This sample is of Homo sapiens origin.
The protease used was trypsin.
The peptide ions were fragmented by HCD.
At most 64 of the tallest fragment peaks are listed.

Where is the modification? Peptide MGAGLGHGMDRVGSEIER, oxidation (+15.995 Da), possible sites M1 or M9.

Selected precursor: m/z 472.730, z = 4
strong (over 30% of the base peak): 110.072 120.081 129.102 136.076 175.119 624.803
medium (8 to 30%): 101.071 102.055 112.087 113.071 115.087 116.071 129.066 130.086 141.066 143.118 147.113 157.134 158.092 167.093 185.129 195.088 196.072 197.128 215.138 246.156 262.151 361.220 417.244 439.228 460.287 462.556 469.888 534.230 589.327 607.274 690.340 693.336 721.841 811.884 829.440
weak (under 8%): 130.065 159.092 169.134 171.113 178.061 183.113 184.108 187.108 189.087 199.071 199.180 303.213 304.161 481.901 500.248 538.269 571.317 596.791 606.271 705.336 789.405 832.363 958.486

M(ox)GAGLGHGMDRVGSEIER, modified at M1. When tested against y12³⁺ at 462.556, y11²⁺ at 624.803 and y13²⁺ at 721.841, the placement at M1 holds and the placement at M9 does not.

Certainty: 0.90
Ions assigned: 175.119 y1 +R, 304.161 y2 +E, 417.244 y3 +I, 690.340 y6 +GSE, 789.405 y7 +V, 624.803 y11²⁺, 693.336 y12²⁺ +H, 462.556 y12³⁺, 721.841 y13²⁺ +G, 538.269 y15³⁺ +GL, 158.092 y1-NH3, 141.066 b2-CH4SO, 439.228 b6-CH4SO, 102.055 immonium E, 110.072 immonium H, 112.087 immonium R-NH3